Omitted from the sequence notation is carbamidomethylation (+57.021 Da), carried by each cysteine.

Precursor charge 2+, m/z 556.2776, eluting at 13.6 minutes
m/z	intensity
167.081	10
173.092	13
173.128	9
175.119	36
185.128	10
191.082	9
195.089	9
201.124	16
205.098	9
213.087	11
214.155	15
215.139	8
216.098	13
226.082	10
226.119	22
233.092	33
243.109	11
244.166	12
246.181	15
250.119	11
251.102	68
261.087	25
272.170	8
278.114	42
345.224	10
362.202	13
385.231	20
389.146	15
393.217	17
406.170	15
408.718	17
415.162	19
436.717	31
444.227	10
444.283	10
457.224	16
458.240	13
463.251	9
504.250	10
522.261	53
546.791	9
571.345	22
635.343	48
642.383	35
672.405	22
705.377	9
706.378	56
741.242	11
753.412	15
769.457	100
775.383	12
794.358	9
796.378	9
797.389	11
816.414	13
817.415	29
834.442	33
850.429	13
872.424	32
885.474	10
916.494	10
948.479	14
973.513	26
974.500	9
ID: YNQAIEM(+15.99)VK, very high, 99%
Formula: C48H78N12O16S | Cleavages seen: 7 of 8 | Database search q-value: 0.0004 | Precursor neutral mass: 1110.541 Da | Order not fixed by the main ion series: V8-K9
Fragment matches:
167.081	10	?
173.092	13	?
173.128	9	?
175.119	36	?
185.128	10	?
191.082	9	?
195.089	9	?
201.124	16	?
205.098	9	?
213.087	11	?
214.155	15	?
215.139	8	?
216.098	13	?
226.082	10	?
226.119	22	?
233.092	33	?
243.109	11	?
244.166	12	?
246.181	15	y2
250.119	11	a2
251.102	68	?
261.087	25	b2-NH3
272.170	8	?
278.114	42	b2
345.224	10	?
362.202	13	?
385.231	20	?
389.146	15	b3-NH3
393.217	17	y3
406.170	15	b3
408.718	17	y7-H2O(2+)
415.162	19	?
436.717	31	?
444.227	10	?
444.283	10	?
457.224	16	?
458.240	13	?
463.251	9	?
504.250	10	y4-H2O
522.261	53	y4
546.791	9	?
571.345	22	y5-CH4SO
635.343	48	y5
642.383	35	y6-CH4SO
672.405	22	?
705.377	9	?
706.378	56	y6
741.242	11	?
753.412	15	?
769.457	100	?
775.383	12	?
794.358	9	?
796.378	9	?
797.389	11	?
816.414	13	y7-H2O
817.415	29	y7-NH3
834.442	33	y7
850.429	13	?
872.424	32	?
885.474	10	?
916.494	10	?
948.479	14	y8
973.513	26	?
974.500	9	?

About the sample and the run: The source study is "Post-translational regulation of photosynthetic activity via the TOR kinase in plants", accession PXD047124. The analysed material came from Nicotiana benthamiana. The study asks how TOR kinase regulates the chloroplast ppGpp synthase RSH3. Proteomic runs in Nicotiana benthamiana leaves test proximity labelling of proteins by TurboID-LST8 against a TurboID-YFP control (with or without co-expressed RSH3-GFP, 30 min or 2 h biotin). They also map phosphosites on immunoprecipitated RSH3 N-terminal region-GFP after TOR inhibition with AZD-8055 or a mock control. Experimental condition: material: leaf; treatment: biotin labelling; extract: streptavidin enrichment of biotinylated proteins. Digestion enzyme: trypsin. Recorded with HCD fragmentation (instrument: Q Exactive).